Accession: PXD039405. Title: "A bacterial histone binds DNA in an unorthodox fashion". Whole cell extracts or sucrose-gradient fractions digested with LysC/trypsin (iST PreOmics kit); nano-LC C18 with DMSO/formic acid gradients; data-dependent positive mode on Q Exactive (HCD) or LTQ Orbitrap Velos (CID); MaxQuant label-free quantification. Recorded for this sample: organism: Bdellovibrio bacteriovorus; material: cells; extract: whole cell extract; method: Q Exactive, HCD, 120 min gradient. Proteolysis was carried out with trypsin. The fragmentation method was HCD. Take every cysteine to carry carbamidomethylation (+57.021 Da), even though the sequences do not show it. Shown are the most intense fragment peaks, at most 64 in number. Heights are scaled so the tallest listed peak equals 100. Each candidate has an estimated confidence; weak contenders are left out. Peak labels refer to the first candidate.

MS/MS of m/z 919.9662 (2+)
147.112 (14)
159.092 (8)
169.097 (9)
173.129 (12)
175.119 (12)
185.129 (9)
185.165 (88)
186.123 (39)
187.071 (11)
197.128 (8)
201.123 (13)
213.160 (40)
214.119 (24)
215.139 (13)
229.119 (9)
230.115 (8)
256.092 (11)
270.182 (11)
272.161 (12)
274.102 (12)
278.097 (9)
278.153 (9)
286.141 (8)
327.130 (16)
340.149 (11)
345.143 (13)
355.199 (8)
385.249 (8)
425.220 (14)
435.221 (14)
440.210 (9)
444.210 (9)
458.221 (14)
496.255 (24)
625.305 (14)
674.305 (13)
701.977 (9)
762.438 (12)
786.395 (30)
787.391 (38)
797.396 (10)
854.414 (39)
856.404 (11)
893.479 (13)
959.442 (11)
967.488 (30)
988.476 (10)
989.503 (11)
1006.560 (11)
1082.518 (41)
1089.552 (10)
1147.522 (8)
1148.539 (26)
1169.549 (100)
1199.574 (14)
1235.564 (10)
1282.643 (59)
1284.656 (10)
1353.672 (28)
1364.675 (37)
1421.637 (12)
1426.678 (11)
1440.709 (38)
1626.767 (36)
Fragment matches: y1 147.112; LS-CO internal 173.129; AL internal 185.129; a2 185.165; GE internal 187.071; LT-H2O internal 197.128; LS internal 201.123; b2 213.160; LT internal 215.139; DL internal 229.119; TQ internal 230.115; GES-H2O internal 256.092; b3 270.182; SAL internal 272.161; GES internal 274.102; y2 278.153; VGE internal 286.141; GESA internal 345.143; y3 425.220; DLTQ internal 458.221; y4 496.255; y5 625.305; y7 854.414; y8 967.488; y9 1082.518; y10 1169.549; y11 1282.643; y12 1353.672; y13 1440.709; y15 1626.767
First choice: LVGESALSDLTQEAFMK (near certain, 99%)
Modifications: none; Monoisotopic mass: 1837.9132 Da; Error: +2.5 ppm; Share of listed intensity explained: 60%; Backbone bonds with an ion: 14 of 16; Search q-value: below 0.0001; Source protein: RNA polymerase sigma-E factor (rpoE, Q6MPH3); Organism: Bdellovibrio bacteriovorus; Precursor neutral mass: 1837.918 Da